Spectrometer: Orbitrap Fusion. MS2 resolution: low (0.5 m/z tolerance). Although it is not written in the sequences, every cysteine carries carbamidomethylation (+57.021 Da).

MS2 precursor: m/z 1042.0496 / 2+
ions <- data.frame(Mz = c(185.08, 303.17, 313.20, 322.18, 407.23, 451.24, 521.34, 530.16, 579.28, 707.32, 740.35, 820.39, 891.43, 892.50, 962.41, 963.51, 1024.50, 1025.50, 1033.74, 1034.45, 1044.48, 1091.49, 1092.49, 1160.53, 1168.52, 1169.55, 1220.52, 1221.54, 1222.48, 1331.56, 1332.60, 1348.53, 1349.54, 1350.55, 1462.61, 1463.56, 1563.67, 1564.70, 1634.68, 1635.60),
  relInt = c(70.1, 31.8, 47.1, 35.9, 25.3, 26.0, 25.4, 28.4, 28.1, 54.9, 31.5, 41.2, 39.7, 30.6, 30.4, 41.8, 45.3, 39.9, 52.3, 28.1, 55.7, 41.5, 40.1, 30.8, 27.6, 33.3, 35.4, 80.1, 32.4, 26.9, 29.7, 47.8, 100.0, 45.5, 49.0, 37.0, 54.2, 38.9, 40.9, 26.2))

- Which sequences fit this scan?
  - AK(+8)LEATLQEEAAIQQEHR(+10) [0.99]

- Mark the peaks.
  185.08  y1
303.17  b3-18
322.18  y2
451.24  y3
521.34  b5
579.28  y4
707.32  y5
820.39  y6
891.43  y7
962.41  y8
1091.49  y9
1220.52  y10
1331.56  y11-17
1348.53  y11